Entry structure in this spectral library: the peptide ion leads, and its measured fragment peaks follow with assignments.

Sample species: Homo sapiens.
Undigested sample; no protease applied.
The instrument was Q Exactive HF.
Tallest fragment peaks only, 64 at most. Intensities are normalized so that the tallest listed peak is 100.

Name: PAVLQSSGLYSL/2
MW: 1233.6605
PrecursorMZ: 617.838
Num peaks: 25
86.097 81 Imm-L/I
89.060 20
102.092 13
103.039 11
107.692 8
119.050 9
120.081 33
123.117 13
125.096 8
129.101 11
132.102 31 y1
133.086 9
136.075 100 Imm-Y
141.102 12 a2
169.096 8 b2
173.128 11
202.107 82
219.133 49 y2
251.103 12 internal YS
268.165 18 b3
297.343 9
381.247 14 b4
740.389 12 b8
853.469 12 b9
987.424 10
Certainty: near certain, 99%

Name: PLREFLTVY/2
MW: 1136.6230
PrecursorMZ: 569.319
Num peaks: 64
84.045 6 Imm-E-H2O
84.081 11
86.097 100 Imm-L/I
89.060 4
110.071 3
120.081 21 Imm-F
129.102 12
131.118 30
136.076 59 Imm-Y
143.118 4
147.044 4
155.118 3
165.054 29
166.086 8
168.138 12
173.128 23 internal TV-CO
181.097 7
182.081 75 y1
182.097 4
183.148 5 a2
197.128 3
201.123 15 internal TV
208.095 4
214.155 4
225.123 7
226.120 5
227.114 3
242.149 15
281.149 21 y2
292.128 11
308.183 6
322.181 3 b5++
364.727 21
367.245 10 b3
378.722 6 b6++
406.247 4
407.243 4
415.251 5
420.191 3
420.242 36 b7-H2O++
429.247 10 b7++
447.745 10
448.248 11
455.778 6
456.220 73
496.288 4 b4
541.309 4
643.356 17 b5
669.372 3
728.441 9 a6
734.420 9
756.439 28 b6
797.430 5
813.464 21
814.477 8
829.497 13 a7
839.476 66 b7-H2O
847.504 4
857.488 51 b7
884.528 4
894.481 45
912.534 5
928.557 18 a8
956.557 18 b8
Certainty: near certain, 99%

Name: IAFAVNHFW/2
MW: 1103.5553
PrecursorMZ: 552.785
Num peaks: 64
84.045 2
84.081 3
86.097 100 Imm-L/I
89.060 2
102.055 2
102.091 3
110.071 6 Imm-H
120.081 54 Imm-F
123.117 3
129.102 4
136.075 7
157.133 34 a2
159.091 2 Imm-W
185.128 27 b2
185.144 2
188.070 4
191.117 10 internal AF-CO
192.064 2
199.181 1
202.107 2
205.096 4 y1
207.111 2
209.091 2
216.122 2
219.112 9 internal AF
224.112 2 internal NH-CO
225.044 1
229.074 1
235.080 1
239.094 4
241.091 2
252.108 10 internal NH
285.134 4 internal HF
290.149 3 internal AFA
297.101 2
301.063 2
301.095 3
332.195 4 b3
344.681 1
351.175 5 internal VNH
352.167 4 y2
394.217 3
399.176 6 internal NHF
422.212 4 internal AVNH
455.194 4
489.223 6 y3
498.243 4 internal VNHF
508.234 1
541.285 7
569.283 11
586.237 1 y4-NH3
603.264 6 y4
620.846 1
640.321 2
671.322 2
688.359 2
702.336 6 y5
716.351 6
773.367 9 y6
777.450 2
787.387 4
920.443 6 y7
921.435 4
991.476 4 y8
Certainty: near certain, 99%

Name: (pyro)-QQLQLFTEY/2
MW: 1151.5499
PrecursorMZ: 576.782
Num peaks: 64
80.054 7
84.044 27 a1
86.096 53 Imm-L/I
87.044 9
89.060 31
91.058 11
101.071 13 Imm-Q
102.055 26 Imm-E
102.067 6
119.048 6
120.080 15 Imm-F
123.043 6
124.080 4
129.065 11
130.049 5
131.117 6
133.085 15
136.075 58 Imm-Y
149.044 4
165.053 53
167.055 11
182.080 100 y1
182.096 5
199.035 31
203.102 12 internal TE-CO
210.147 9
212.101 10 a2
213.086 6 internal TE-H2O
221.082 11
223.069 4 b2-NH3
231.094 24 internal TE
231.115 4
239.093 29
240.096 36 b2
242.148 60 internal QL
247.106 12
261.158 6 internal LF
267.097 12
285.008 24
285.108 12
293.111 41 y2-H2O
299.059 26
325.185 18 a3
344.193 6
353.180 48 b3
355.067 100
360.151 7
362.208 5
370.204 14 internal QLQ
373.076 7
389.214 4 internal QLF
415.033 8
418.993 10
435.330 4
453.240 7 a4
453.340 6
455.228 5
464.210 5 b4-NH3
475.321 7
481.237 54 b4
513.882 5
549.295 5
594.320 30 b5
701.486 7
Certainty: near certain, 99%